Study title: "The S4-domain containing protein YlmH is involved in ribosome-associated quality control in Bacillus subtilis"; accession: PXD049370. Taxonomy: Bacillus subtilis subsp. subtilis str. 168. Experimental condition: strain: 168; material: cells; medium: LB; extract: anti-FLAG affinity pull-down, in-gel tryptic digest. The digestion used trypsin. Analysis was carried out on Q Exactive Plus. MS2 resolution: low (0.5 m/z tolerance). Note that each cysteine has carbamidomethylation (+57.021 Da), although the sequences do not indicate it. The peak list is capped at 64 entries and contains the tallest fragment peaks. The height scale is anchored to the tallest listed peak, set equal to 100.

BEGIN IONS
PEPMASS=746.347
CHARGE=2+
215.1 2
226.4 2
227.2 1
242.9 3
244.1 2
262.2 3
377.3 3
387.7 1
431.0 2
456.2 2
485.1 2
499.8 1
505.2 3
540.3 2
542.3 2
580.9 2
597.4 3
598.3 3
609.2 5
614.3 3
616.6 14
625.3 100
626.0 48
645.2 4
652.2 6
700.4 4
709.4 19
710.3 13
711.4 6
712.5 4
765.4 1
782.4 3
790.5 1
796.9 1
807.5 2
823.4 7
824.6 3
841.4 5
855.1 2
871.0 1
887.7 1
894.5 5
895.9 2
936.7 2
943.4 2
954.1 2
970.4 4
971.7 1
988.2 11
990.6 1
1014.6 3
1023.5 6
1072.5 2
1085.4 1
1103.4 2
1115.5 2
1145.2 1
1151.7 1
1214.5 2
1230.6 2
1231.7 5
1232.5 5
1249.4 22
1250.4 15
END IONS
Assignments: 262.2 = y2, 377.3 = y3, 609.2 = y5, 710.3 = y6, 823.4 = y7, 894.5 = y8, 1023.5 = y9, 1249.4 = y11, 625.3 = y11(2+), 598.3 = b5, 782.4 = b7, 1014.6 = b9, 1115.5 = b10, 1230.6 = b11, 1231.7 = y11-H2O, 616.6 = y11-H2O(2+), 711.4 = y6+i, 824.6 = y7+i, 1250.4 = y11+i
Suggested sequence: IEPEEALTMTN[+0.9840]DK
Confidence in the match: 99%
Elemental formula: C62H102N14O26S; Intensity explained: 56%; Cleavages seen: 9 of 12; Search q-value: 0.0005; Protein: Uncharacterized protein YabN (yabN, P37556); Location: 436-448; Precursor neutral mass: 1490.679 Da; Residues whose order the peaks leave open: I1-E2, P3-E4, D12-K13